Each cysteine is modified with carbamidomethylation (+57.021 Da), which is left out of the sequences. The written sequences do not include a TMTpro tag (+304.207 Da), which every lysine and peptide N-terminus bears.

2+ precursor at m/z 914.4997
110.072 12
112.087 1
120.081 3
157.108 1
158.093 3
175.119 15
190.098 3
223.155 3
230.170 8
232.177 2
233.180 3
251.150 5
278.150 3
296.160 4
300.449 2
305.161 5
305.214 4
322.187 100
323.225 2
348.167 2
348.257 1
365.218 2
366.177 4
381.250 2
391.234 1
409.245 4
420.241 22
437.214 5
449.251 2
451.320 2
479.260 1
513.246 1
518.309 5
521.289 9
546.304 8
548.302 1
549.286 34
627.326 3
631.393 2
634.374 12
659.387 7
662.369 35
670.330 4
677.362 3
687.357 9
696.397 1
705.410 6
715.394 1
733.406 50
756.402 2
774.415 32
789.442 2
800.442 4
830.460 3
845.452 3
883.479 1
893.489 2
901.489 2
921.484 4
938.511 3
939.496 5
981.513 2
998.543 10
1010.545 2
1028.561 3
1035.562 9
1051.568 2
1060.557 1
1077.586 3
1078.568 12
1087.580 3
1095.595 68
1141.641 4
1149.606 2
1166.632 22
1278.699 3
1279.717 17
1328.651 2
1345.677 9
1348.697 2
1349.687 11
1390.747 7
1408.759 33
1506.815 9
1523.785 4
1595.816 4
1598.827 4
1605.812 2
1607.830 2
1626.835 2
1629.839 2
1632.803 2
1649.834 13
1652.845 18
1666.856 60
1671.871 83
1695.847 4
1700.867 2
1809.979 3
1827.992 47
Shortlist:
* DELAPPTLHLDFR (0.99)
Modifications: only the fixed ones; Calculated mass: 1826.9851 Da; Error: -0.2 ppm; Intensity explained: 65%; Organism: Homo sapiens; Measured neutral mass: 1826.985 Da
Explained peaks: 110.072 [immonium H]; 112.087 [immonium R-17]; 120.081 [immonium F]; 157.108 [y1-18]; 158.093 [y1-17]; 175.119 [y1]; 223.155 [int LH-28]; 251.150 [int LH]; 278.150 [int PPT-18]; 296.160 [int PPT]; 305.161 [y2-17]; 305.214 [cleaved tag]; 322.187 [y2]; 366.177 [int HLD]; 409.245 [int PPTL]; 420.241 [b1]; 437.214 [y3]; 449.251 [int PTLH]; 479.260 [int LHLD]; 513.246 [int HLDF]; 521.289 [a2]; 546.304 [int PPTLH]; 548.302 [y9^2]; 549.286 [b2]; 634.374 [a3]; 659.387 [int PPTLHL]; 662.369 [b3]; 670.330 [y5-17]; 677.362 [int PTLHLD]; 687.357 [y5]; 696.397 [b10^2]; 705.410 [a4]; 715.394 [b4-18]; 733.406 [b4]; 800.442 [y6]; 830.460 [b5]; 883.479 [y7-18]; 901.489 [y7]; 981.513 [y8-17]; 998.543 [y8]; 1010.545 [b7-18]; 1028.561 [b7]; 1077.586 [y9-18]; 1078.568 [y9-17]; 1095.595 [y9]; 1141.641 [b8]; 1149.606 [y10-17]; 1166.632 [y10]; 1278.699 [b9]; 1279.717 [y11]; 1390.747 [y12-18]; 1408.759 [y12]; 1506.815 [b11]; 1827.992 [parent]

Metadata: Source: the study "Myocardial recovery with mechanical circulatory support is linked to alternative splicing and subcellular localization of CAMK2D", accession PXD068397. Sampled organism(s): Homo sapiens. The peptides result from digestion with trypsin. Recorded on Q Exactive HF-X. Where isotope peaks gave a fragment's charge, it was converted to its singly charged m/z.